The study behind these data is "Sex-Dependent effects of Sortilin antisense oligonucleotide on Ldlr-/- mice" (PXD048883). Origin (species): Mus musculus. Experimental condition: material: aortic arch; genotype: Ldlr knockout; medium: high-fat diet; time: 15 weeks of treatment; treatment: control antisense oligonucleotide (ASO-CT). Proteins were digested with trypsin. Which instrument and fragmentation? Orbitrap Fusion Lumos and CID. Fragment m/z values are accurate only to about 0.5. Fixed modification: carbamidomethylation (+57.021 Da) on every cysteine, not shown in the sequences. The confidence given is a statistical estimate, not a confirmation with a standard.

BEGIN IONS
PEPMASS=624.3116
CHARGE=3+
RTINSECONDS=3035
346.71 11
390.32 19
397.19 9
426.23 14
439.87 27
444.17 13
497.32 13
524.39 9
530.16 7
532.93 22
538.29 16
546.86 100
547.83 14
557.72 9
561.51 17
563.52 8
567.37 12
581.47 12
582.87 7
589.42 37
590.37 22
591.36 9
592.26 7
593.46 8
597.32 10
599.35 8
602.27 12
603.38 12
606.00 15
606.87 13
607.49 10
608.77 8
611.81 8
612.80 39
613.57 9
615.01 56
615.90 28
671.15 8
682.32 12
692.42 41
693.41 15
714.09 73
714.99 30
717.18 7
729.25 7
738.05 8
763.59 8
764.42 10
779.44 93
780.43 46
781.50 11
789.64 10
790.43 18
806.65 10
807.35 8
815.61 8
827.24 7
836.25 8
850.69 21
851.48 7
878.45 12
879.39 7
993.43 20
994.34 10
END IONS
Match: IQSSNSFDNVSPVVSYK, very high, 99%
Formula: C82H127N21O29
Protein match: Integrin alpha-V (Itgav, P43406)
Position in protein: 747-763
Ion assignments:
546.86,b10(2+)
779.44,y7
780.43,y7 isotope
692.42,y6
439.87,y8(2+)
993.43,b9
693.41,y6 isotope
878.45,y8
994.34,b9 isotope
764.42,b7
397.19,y3
738.05,b14(2+)
815.61,y15(2+)
599.35,b6-H2O
530.16,b5